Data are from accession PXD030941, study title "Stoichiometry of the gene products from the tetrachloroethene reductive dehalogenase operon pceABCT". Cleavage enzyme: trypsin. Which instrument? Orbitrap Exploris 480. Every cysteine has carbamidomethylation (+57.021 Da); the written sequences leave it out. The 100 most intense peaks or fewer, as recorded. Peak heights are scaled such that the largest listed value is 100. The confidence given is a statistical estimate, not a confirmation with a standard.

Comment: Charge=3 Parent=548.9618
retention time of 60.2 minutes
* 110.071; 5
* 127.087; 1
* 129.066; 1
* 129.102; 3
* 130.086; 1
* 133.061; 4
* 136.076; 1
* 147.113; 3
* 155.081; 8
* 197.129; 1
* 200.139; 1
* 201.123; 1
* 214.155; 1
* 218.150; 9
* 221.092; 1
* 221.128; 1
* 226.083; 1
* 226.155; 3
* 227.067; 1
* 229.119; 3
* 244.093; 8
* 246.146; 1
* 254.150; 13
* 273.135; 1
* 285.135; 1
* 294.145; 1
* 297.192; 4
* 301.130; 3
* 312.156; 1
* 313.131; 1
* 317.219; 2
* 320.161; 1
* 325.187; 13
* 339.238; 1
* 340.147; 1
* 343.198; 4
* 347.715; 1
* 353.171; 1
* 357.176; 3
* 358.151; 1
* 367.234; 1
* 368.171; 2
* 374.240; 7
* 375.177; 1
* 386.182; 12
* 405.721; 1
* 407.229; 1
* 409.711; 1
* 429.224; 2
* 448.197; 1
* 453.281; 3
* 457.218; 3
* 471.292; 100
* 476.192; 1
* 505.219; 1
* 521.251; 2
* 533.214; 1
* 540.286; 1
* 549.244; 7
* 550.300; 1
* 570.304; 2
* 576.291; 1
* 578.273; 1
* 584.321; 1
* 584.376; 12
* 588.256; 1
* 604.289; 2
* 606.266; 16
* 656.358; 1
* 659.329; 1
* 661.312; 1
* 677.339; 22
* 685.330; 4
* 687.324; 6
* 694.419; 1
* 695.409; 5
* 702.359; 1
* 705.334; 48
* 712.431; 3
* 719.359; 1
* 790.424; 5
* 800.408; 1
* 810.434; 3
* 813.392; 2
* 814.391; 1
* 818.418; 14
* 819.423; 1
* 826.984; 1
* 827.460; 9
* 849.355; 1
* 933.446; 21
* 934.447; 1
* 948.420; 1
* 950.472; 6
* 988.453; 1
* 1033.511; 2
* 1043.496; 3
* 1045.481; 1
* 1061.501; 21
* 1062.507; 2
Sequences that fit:
  TFHYGVIDQIPGVAK, probability 99%
Modified residues: none; Formula: C77H117N19O21; Theoretical neutral mass: 1643.8671 Da; Share of listed intensity explained: 85%; Cleavages seen: 11 of 14; Specificity: one end was not made by the enzyme; Residues whose order the peaks leave open: T1-H3, Y4-G5
Marked peaks: 147.113 y1 | 218.150 y2 | 317.219 y3 | 374.240 y4 | 471.292 y5 | 584.376 y6 | 712.431 y7 | 827.460 y8 | 386.182 b3 | 606.266 b5 | 705.334 b6 | 353.171 b6^2 | 818.418 b7 | 409.711 b7^2 | 933.446 b8 | 1061.501 b9 | 129.102 y1-18 | 130.086 y1-17 | 200.139 y2-18 | 201.123 y2-17 | 695.409 y7-17 | 810.434 y8-17 | 405.721 y8-17^2 | 368.171 b3-18 | 588.256 b5-18 | 687.324 b6-18 | 800.408 b7-18 | 1043.496 b9-18 | 221.128 a2 | 578.273 a5 | 677.339 a6 | 790.424 a7 | 1033.511 a9 | 127.087 internal PG-28 | 155.081 internal PG | 221.092 internal YG | 229.119 internal ID | 244.093 internal DQ | 254.150 internal PGV | 273.135 internal HY-28 | 285.135 internal FH | 301.130 internal HY | 320.161 internal YGV | 325.187 internal PGVA | 357.176 internal IDQ | 358.151 internal HYG | 367.234 internal IPGV | 448.197 internal FHY | 457.218 internal HYGV | 505.219 internal FHYG | 110.071 imm(H) | 136.076 imm(Y) | 819.423 b7 13C | 934.447 b8 13C | 1062.507 b9 13C